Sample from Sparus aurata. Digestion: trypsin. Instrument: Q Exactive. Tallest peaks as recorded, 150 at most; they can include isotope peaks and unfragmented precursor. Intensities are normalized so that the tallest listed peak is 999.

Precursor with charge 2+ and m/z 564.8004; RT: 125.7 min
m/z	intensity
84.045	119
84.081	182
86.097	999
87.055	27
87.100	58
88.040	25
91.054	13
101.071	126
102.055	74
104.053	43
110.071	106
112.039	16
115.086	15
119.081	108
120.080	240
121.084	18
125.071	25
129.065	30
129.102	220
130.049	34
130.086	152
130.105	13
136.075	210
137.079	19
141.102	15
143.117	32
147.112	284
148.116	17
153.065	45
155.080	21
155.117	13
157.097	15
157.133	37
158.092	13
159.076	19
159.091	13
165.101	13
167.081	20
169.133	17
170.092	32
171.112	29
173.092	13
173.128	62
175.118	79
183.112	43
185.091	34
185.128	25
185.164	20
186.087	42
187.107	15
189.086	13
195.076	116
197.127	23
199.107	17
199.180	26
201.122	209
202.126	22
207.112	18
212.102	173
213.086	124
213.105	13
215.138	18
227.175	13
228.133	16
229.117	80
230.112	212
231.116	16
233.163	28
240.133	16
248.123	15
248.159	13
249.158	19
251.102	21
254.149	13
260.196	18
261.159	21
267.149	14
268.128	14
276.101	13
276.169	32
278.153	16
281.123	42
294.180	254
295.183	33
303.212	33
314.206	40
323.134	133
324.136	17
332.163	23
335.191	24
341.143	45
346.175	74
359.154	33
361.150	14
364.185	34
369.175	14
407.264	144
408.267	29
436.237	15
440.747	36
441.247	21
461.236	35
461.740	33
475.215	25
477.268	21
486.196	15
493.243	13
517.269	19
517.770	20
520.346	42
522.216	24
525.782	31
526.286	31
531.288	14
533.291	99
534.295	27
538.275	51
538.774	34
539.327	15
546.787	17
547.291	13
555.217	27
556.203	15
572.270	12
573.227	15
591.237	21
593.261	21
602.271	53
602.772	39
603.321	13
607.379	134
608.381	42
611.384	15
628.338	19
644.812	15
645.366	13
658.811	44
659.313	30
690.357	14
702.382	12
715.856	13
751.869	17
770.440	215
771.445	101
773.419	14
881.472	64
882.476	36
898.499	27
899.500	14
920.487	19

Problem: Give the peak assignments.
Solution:
- y1 +K, 147.112
- y2 +F, 294.180
- y3 +L, 407.264
- y4 +I, 520.346
- y5 +S, 607.379
- y6 +Y, 770.440
- y7 +Q, 898.499
- b1 +(+42.01)-S, 130.049
- b3 +TQ, 359.154
- b4 +Y, 522.216
- y1-H2O, 129.102
- y1-NH3, 130.086
- y2-H2O, 276.169
- y7-NH3, 881.472
- y7-H2O(2+), 440.747
- b2-H2O, 213.086
- b3-H2O, 341.143
- b5-H2O, 591.237
- a1, 102.055
- internal SI-CO, 173.128
- internal SI-H2O, 183.112
- internal IL-CO, 199.180
- internal SI, 201.122
- internal TQ-H2O, 212.102
- internal IL, 227.175
- internal TQ, 230.112
- internal LF-CO, 233.163
- internal YS, 251.102
- internal LF, 261.159
- internal SIL, 314.206
- internal YSI-H2O, 346.175
- internal YSI, 364.185
- internal YSIL, 477.268
- immonium Q-NH3, 84.045
- immonium K-NH3, 84.081
- immonium L/I, 86.097
- immonium Q, 101.071
- immonium F, 120.080
- immonium Y, 136.075
- immonium L/I 13C, 87.100
- immonium F 13C, 121.084
- y1-H2O 13C, 130.105
- immonium Y 13C, 137.079
- y1 13C, 148.116
- internal SI 13C, 202.126
- internal TQ-H2O 13C, 213.105
- internal TQ 13C, 231.116
- y2 13C, 295.183
- y3 13C, 408.267
- y7-H2O(2+) 13C, 441.247
- y5 13C, 608.381
- y6 13C, 771.445
- y7-NH3 13C, 882.476
- y7 13C, 899.500

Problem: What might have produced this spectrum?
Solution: (+42.01)-STQYSILFK 99%

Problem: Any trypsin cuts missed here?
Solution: The peptide contains none.

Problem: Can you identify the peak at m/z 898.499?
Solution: m/z 898.499 corresponds to y7, i.e. the last 7 residues (QYSILFK), charge 1+.

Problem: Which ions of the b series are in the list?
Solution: b1, b3 and b4.

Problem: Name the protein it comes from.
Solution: Superkiller complex protein 8 (SKIC8, A0A671VCW6), residues 2 to 10.